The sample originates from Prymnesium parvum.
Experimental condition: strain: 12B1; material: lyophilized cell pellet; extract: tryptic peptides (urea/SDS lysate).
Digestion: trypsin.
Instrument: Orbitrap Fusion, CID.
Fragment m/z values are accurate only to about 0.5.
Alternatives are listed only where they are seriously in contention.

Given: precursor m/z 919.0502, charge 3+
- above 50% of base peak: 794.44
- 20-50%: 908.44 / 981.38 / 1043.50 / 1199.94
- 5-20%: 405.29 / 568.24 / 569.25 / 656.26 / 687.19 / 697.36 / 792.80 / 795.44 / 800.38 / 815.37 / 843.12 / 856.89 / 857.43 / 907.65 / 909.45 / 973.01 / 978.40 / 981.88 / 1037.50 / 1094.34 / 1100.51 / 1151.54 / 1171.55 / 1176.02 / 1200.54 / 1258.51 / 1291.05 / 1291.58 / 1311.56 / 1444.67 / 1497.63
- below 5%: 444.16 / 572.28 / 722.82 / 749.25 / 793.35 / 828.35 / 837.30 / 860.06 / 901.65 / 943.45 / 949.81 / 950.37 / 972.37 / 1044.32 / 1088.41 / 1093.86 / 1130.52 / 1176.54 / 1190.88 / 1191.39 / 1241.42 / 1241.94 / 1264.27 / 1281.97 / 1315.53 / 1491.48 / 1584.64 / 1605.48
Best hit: DLKPDC[Carbamidomethyl]AGWGASGEC[Carbamidomethyl]NENPEYMVR
Assignment confidence: 99%
Next best: n/a
Calculated monoisotopic mass: 2754.1472 Da; Explained intensity: 77%; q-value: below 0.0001; Protein match: ShKT domain-containing protein (AB1Y20_021175, A0AB34JKS4); Protein's organism: Prymnesium parvum; Order not shown by the fragments: D1-L2, P4-A7, M22-V23
Assigned peaks:
m/z 405.29: y3
m/z 568.24: y4
m/z 656.26: y10^2+
m/z 697.36: y5
m/z 722.82: b14^2+
m/z 749.25: y12^2+
m/z 792.80: y13^2+
m/z 794.44: y6
m/z 795.44: y6 isotope
m/z 800.38: b7
m/z 828.35: y14^2+
m/z 856.89: y15^2+
m/z 857.43: b8
m/z 860.06: b16^2+
m/z 908.44: y7
m/z 909.45: y7 isotope
m/z 950.37: y16^2+
m/z 972.37: b18-H2O^2+
m/z 978.40: y17^2+
m/z 981.38: b18^2+
m/z 1037.50: y8
m/z 1043.50: b9
m/z 1044.32: b9 isotope
m/z 1100.51: b10
m/z 1151.54: y9
m/z 1171.55: b11
m/z 1176.02: b21^2+
m/z 1199.94: y21^2+
m/z 1258.51: b12
m/z 1264.27: y22^2+
m/z 1291.05: b23^2+
m/z 1311.56: y10
m/z 1315.53: b13
m/z 1444.67: b14
m/z 1497.63: y12
m/z 1584.64: y13